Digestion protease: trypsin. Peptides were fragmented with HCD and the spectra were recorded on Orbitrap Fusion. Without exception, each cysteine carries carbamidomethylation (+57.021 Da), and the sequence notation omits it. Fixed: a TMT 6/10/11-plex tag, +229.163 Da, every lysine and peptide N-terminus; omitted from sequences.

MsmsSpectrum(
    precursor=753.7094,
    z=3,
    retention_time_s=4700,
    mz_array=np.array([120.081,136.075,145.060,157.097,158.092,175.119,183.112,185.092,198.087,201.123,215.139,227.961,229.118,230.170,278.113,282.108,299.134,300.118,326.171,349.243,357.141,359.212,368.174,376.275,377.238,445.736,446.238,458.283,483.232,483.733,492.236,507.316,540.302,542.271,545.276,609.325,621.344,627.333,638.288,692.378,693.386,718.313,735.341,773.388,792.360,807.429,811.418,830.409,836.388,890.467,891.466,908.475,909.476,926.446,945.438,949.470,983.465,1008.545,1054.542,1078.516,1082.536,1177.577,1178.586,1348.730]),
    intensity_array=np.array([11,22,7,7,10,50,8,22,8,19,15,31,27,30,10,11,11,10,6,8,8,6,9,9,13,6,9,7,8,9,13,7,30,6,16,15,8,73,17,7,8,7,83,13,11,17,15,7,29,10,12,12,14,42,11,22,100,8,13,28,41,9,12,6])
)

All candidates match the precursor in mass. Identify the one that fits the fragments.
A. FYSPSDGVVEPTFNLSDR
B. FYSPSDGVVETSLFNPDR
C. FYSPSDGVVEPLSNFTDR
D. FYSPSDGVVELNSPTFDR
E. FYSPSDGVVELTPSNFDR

E, FYSPSDGVVELTPSNFDR. Ion matches (b and y): 11 for A, 11 for B, 11 for C, 12 for D and 15 for E.

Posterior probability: 99%
Assigned peaks:
* 175.119 = y1 +R
* 638.288 = y5
* 735.341 = y6 +P
* 368.174 = y6^2
* 836.388 = y7 +T
* 949.470 = y8 +L
* 1078.516 = y9 +E
* 1177.577 = y10 +V
* 377.238 = b1 +F
* 540.302 = b2 +Y
* 627.333 = b3 +S
* 811.418 = b5 +PS
* 926.446 = b6 +D
* 983.465 = b7 +G
* 1082.536 = b8 +V
* 158.092 = y1-17
* 718.313 = y6-17
* 609.325 = b3-18
* 349.243 = a1
* 1054.542 = a8
* 157.097 = internal GV
* 185.092 = internal SP
* 201.123 = internal VE-28
* 215.139 = internal LT
* 229.118 = internal VE
* 282.108 = internal PSD-18
* 299.134 = internal PSN
* 300.118 = internal PSD
* 357.141 = internal PSDG
* 120.081 = Imm-F
* 136.075 = Imm-Y
* 230.170 = intact tag
* 1178.586 = y10 13C